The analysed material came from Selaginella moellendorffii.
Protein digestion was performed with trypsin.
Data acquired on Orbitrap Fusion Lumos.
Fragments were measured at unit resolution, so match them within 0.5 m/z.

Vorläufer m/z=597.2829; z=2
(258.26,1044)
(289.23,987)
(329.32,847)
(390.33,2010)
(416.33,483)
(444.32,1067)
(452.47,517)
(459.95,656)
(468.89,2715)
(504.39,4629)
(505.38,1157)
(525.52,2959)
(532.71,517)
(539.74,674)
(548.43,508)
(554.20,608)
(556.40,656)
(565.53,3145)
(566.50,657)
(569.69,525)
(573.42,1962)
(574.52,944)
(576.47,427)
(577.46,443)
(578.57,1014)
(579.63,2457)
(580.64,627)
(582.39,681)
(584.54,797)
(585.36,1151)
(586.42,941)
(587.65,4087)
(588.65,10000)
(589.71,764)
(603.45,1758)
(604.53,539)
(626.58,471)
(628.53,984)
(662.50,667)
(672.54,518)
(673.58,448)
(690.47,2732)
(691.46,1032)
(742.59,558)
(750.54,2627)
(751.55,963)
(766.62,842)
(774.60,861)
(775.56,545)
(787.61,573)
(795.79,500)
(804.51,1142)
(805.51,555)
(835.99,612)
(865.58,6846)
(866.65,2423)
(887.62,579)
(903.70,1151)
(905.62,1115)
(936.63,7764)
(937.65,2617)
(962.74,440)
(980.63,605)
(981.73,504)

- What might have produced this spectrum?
  SGIADM(ox)VNTGGR
Conf.: 99%
Other contenders: -

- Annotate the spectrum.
  b3 at 258.26, y3 at 289.23, b4 at 329.32, y4 at 390.33, a5 at 416.33, b5 at 444.32, y9^2 at 468.89, y5 at 504.39, y5 iso1 at 505.38, y10^2 at 525.52, b6-H2O at 573.42, b6-H2O iso1 at 574.52, precursor-H2O^2 at 588.65, y6 at 603.45, y6 iso1 at 604.53, a7 at 662.50, b7-H2O at 672.54, b7 at 690.47, b7 iso1 at 691.46, y7 at 750.54, y7 iso1 at 751.55, b8 at 804.51, b8 iso1 at 805.51, y8 at 865.58, y8 iso1 at 866.65, b9-H2O at 887.62, b9 at 905.62, y9 at 936.63, y9 iso1 at 937.65

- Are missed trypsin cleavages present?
  Zero missed sites.